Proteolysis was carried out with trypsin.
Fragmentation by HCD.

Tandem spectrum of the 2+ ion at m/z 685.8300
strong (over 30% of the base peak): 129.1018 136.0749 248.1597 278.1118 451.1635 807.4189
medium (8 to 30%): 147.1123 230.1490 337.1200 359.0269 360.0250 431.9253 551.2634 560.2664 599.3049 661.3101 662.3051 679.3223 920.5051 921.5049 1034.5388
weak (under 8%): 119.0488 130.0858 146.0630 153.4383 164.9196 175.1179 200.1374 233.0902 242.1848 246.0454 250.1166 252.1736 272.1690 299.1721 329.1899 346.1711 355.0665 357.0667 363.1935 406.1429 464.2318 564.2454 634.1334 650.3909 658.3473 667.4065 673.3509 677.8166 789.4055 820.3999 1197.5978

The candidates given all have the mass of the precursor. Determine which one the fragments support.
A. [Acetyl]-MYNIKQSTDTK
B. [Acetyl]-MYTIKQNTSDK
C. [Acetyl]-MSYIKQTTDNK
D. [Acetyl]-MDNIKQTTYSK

A fits best. Looking at matched b and y ions, we get 14 for A, 8 for B, 3 for C and 3 for D.

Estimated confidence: confident, 99%
Peak labels: {"129.1018": "y(1)-H2O", "130.0858": "y(1)-NH3", "136.0749": "Y immonium", "146.0630": "a(1)", "147.1123": "y(1)", "230.1490": "y(2)-H2O", "242.1848": "internal IK", "248.1597": "y(2)", "250.1166": "internal YN-CO", "278.1118": "internal YN", "337.1200": "b(2)", "451.1635": "b(3)", "464.2318": "y(4)", "551.2634": "y(5)", "564.2454": "b(4)", "599.3049": "y(10) 2+", "661.3101": "y(6)-H2O", "662.3051": "y(6)-NH3", "679.3223": "y(6)", "789.4055": "y(7)-H2O", "807.4189": "y(7)", "820.3999": "b(6)", "920.5051": "y(8)", "921.5049": "y(8) isotope", "1034.5388": "y(9)", "1197.5978": "y(10)"}